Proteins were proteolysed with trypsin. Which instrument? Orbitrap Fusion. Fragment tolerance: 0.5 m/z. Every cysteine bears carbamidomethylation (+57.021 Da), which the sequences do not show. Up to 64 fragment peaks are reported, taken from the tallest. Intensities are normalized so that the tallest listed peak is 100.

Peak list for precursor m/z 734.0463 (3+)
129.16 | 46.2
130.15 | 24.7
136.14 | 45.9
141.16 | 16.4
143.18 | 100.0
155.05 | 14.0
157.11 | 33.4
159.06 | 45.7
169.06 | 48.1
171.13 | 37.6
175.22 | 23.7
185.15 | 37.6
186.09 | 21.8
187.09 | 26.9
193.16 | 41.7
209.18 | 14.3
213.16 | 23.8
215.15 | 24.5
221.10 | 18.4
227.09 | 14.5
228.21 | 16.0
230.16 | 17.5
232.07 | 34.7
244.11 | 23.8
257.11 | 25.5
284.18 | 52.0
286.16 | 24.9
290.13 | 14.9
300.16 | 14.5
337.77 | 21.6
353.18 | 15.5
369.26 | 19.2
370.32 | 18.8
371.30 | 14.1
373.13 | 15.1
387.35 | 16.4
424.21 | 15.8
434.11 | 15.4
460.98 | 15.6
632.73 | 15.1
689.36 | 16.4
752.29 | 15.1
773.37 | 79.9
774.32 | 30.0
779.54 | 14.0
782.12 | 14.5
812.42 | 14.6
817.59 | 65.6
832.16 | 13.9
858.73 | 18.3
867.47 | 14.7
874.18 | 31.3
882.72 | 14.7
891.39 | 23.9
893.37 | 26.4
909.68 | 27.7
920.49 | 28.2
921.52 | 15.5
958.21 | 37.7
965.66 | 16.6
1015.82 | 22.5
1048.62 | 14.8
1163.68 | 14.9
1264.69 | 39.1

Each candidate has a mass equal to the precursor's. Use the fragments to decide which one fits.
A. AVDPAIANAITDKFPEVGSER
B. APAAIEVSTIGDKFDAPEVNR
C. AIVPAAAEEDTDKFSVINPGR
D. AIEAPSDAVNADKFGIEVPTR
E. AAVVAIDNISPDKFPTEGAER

Option A. The counts of b and y ions that match are 19 for A, 3 for B, 6 for C, 4 for D and 3 for E.

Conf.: confident
Peak annotations: 175.22: y1; 773.37: y7; 387.35: y7^2; 920.49: y8; 460.98: y8^2; 1048.62: y9; 1163.68: y10; 1264.69: y11; 689.36: y12^2; 782.12: y14^2; 817.59: y15^2; 874.18: y16^2; 909.68: y17^2; 958.21: y18^2; 1015.82: y19^2; 171.13: b2; 286.16: b3; 284.18: b6^2; 752.29: b8; 157.11: y1-H2O; 143.18: a2; 774.32: y7 M+1; 921.52: y8 M+1